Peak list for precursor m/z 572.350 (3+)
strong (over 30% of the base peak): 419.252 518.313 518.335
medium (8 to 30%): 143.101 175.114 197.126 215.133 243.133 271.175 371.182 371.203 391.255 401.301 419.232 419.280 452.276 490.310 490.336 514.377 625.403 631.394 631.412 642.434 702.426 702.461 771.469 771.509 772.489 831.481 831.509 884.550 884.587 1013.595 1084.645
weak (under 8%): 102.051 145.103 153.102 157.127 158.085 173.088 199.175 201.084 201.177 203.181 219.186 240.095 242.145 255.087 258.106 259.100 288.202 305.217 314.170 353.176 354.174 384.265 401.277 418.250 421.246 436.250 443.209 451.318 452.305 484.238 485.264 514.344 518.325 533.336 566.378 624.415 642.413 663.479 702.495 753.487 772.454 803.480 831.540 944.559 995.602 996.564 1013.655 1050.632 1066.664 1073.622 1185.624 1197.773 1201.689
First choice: (itraq8)-NVLAELEQILIR (secure, 99%)
Modifications: an iTRAQ 8-plex tag on the N-terminus
Intensity explained: 37%
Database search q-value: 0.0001
Precursor neutral mass: 1714.028 Da
Stretches of unproven order: I11-R12
Matched peaks: 288.202 is y2 +IR; 514.377 is y4 +IL; 642.434 is y5 +Q; 771.469 is y6 +E; 884.550 is y7 +L; 1013.595 is y8 +E; 1084.645 is y9 +A; 419.252 is b1 +(itraq8)-N; 518.325 is b2 +V; 631.412 is b3 +L; 831.481 is b5 +AE; 944.559 is b6 +L; 1073.622 is b7 +E; 1201.689 is b8 +Q; 271.175 is y2-NH3; 384.265 is y3-NH3; 625.403 is y5-NH3; 995.602 is y8-H2O; 996.564 is y8-NH3; 391.255 is a1; 490.336 is a2; 314.170 is internal LAE

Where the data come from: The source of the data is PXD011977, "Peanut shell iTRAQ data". Organism: Arachis hypogaea. Protein digestion was performed with trypsin. The instrument in this experiment was TripleTOF 5600.